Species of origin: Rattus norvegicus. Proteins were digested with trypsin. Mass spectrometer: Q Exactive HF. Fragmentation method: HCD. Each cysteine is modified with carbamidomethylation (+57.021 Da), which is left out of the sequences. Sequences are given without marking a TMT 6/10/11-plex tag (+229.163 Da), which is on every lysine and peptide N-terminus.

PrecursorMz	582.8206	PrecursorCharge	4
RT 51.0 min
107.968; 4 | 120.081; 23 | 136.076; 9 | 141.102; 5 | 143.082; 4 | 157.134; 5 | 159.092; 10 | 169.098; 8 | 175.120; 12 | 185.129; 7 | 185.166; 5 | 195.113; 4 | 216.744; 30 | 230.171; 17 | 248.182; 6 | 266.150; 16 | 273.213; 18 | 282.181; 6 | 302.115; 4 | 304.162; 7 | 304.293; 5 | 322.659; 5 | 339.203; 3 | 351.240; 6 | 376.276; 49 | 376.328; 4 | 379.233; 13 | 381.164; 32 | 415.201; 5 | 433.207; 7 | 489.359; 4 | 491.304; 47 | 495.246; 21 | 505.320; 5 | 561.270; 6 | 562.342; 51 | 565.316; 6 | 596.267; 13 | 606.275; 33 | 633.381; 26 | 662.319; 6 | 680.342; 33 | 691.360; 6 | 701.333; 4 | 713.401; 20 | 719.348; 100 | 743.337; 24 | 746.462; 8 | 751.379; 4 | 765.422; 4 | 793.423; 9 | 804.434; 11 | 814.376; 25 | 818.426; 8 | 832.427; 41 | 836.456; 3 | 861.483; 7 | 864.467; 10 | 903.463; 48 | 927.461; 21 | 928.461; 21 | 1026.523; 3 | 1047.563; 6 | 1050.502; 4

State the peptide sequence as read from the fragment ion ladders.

Given a precursor m/z of 582.8206 and a charge of 4+, the neutral mass equals 2327.253 Da.

From a start of water plus a proton (19.018), the y ions read from the C-terminal end:
y1 376.276: +357.258 = K(+229.16)
y2 491.304: +115.028 = D
y3 562.342: +71.038 = A
y4 633.381: +71.039 = A
y5 746.462: +113.081 = L/I
y6 861.483: +115.021 = D
y7 1047.563: +186.080 = W
From: last y ion; to: whole peptide (MH+); difference: 1280.70 = a stretch that the mass alone does not identify

The b ladder begins at 1.007 (a proton) and is read from the N-terminus:
b? 561.270: +560.263 = a stretch that the mass alone does not identify
b? 662.319: +101.049 = T
b? 719.348: +57.029 = G
b? 832.427: +113.079 = L/I
b? 903.463: +71.036 = A

b 903.463 plus y 1047.563 differs from the neutral mass plus two protons by 378.24 = a stretch that the mass alone does not identify

Sequence with mass gaps: [560.263 Da]TGLA[378.24 Da]WDLAADK. Any L could be I.

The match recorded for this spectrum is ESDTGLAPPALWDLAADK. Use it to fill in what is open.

- [+229.1629]-ESD: calculated 560.264, observed 560.263
- PPAL: calculated 378.227, observed 378.24
The whole peptide comes to 2327.241 Da, against 2327.253 measured.

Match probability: 0.99
Marked peaks: internal AP-28 (141.10), internal AA (143.08), internal LA-28 (157.13), imm. W (159.09), internal AP (169.10), internal LA (185.13), internal PP (195.11), tag ion (230.17), internal APP (266.15), internal LAP (282.18), internal WD (302.12), internal GLAP (339.20), y1 (376.28), internal LAPP (379.23), internal LWD (415.20), y2 (491.30), b3 (561.27), y3 (562.34), internal PPALW (565.32), y4 (633.38), b4 (662.32), internal PPALWD (680.34), b5-18 (701.33), y11^2+ (713.40), b5 (719.35), y5 (746.46), a6 (804.43), b6 (832.43), y6 (861.48), b7 (903.46), y7 (1047.56)